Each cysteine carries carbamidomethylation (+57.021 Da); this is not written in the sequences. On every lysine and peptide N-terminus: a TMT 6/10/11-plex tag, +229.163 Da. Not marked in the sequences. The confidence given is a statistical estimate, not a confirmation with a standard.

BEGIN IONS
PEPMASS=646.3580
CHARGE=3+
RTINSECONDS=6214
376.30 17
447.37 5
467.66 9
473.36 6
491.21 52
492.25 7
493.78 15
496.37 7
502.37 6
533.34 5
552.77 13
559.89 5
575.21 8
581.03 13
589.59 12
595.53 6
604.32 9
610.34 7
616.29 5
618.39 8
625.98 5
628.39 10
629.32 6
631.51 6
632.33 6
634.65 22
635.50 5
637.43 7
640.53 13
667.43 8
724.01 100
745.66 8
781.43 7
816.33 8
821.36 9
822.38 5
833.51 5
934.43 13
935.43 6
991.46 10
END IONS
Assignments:
376.30	y1 +K
491.21	y2 +N[Deamidated]
604.32	y3 +L
833.51	y5 +DN
502.37	y7²⁺ +GL
821.36	b4
934.43	b5 +L
467.66	b5²⁺
991.46	b6 +G
496.37	b6²⁺
552.77	b7²⁺ +L
610.34	b8²⁺ +D
667.43	b9²⁺ +N
724.01	b10²⁺ +L
816.33	y5-NH3
493.78	y7-NH3²⁺ or y7-H2O²⁺
640.53	precursor-H2O³⁺
492.25	y2+i
822.38	b4+i
935.43	b5+i
Candidate: EEFWLGLDNLN[Deamidated]K (99%)
Modified residues: deamidation on N11
Share of listed intensity explained: 67%
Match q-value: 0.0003
Protein: Tenascin (TNC, P24821)
Residues: 2052-2063
Measured neutral mass: 1936.052 Da
Order not shown by the fragments: E1-W4

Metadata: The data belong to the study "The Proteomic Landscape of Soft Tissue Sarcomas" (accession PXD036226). The sample derives from Homo sapiens. Conditions of this sample: material: formalin-fixed paraffin-embedded tumour tissue; clinical group: soft tissue sarcoma; mixed: 10 sarcoma patient samples plus pooled reference; fraction: high-pH fraction 05. Digest: trypsin. MS/MS on Orbitrap Fusion Lumos, fragmentation by CID. Fragment m/z values are accurate only to about 0.5.